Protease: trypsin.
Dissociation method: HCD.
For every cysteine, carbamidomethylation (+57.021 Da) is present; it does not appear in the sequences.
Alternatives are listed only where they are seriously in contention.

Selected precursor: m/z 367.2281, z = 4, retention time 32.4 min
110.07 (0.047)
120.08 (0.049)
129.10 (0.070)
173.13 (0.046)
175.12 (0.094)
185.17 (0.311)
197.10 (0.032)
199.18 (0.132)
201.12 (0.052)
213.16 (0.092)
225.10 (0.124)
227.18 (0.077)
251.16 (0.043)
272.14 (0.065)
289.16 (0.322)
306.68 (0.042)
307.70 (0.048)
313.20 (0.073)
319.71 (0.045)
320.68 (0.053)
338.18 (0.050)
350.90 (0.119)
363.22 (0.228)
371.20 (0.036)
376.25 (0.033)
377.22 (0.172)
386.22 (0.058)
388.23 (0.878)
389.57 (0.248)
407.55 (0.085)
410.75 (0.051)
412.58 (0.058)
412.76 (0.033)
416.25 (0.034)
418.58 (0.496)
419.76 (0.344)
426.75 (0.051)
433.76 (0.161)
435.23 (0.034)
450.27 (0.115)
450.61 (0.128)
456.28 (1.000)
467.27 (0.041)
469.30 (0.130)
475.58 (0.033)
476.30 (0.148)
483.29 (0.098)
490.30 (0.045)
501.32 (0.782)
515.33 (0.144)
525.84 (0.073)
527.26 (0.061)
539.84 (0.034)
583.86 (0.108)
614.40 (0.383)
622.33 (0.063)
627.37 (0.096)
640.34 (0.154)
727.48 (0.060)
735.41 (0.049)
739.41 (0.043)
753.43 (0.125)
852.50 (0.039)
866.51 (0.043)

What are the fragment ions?
175.12 y1; 289.16 y2; 388.23 y3; 501.32 y4; 251.16 y4++; 614.40 y5; 307.70 y5++; 727.48 y6; 515.33 y9++; 583.86 y10++; 389.57 y10+++; 627.37 y11++; 418.58 y11+++; 456.28 y12+++; 213.16 b2; 739.41 b7; 852.50 b8; 426.75 b8++; 483.29 b9++; 539.84 b10++; 272.14 y2-NH3; 371.20 y3-NH3; 185.17 a2; 173.13 int LS-CO; 197.10 int SH-CO; 199.18 int II-CO; 201.12 int LS; 225.10 int SH; 227.18 int II; 338.18 int LSH; 416.25 int SSKI; 110.07 immonium H

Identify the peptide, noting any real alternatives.
VLSHSSKIIIVNR
How sure: 99%

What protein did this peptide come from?
2-hydroxyacyl-CoA lyase 2 (ILVBL, A1L0T0), residues 363 to 375.

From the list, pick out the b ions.
b2, b7, b8, b9 and b10.

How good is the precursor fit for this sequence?
The m/z calculates to 367.2267, so the error is +3.8 ppm.